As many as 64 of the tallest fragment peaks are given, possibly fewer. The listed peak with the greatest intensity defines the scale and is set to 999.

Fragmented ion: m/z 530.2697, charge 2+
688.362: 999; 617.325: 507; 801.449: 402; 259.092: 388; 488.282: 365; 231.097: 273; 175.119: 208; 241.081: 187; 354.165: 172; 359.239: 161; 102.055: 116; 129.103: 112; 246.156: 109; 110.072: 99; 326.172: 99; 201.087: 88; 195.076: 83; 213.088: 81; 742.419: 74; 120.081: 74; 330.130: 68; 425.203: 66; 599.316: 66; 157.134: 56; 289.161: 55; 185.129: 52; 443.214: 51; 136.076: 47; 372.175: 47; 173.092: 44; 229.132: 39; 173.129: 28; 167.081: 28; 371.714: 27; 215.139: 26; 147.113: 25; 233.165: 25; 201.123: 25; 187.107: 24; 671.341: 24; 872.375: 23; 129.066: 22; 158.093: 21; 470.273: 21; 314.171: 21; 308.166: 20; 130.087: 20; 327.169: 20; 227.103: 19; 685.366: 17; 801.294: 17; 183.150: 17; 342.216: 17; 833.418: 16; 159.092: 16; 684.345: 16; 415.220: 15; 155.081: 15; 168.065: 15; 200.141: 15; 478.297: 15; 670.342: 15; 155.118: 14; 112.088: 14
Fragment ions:
| m/z | ion |
|---|---|
| 102.055 | a1 |
| 112.088 | imm(R-NH3) |
| 157.134 | internal IA-CO |
| 158.093 | y1-NH3 |
| 173.092 | internal AE-CO |
| 175.119 | y1 |
| 185.129 | internal IA |
| 201.087 | internal AE |
| 229.132 | y2-NH3 |
| 231.097 | a2 |
| 241.081 | b2-H2O |
| 246.156 | y2 |
| 259.092 | b2 |
| 314.171 | internal EIA |
| 330.130 | internal AEE |
| 342.216 | y3-NH3 |
| 354.165 | b3-H2O |
| 359.239 | y3 |
| 372.175 | b3 |
| 415.220 | a4 |
| 425.203 | b4-H2O |
| 443.214 | b4 |
| 470.273 | y4-H2O |
| 488.282 | y4 |
| 599.316 | y5-H2O |
| 617.325 | y5 |
| 671.341 | y6-NH3 |
| 688.362 | y6 |
| 801.449 | y7 |
Peptide: EEIAEEIAR
Est. probability: 99%
Mods: none | Elemental formula: C44H74N12O18 | Mass error: +0.4 ppm

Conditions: The digesting enzyme was trypsin. The mass spectrometer was Q Exactive.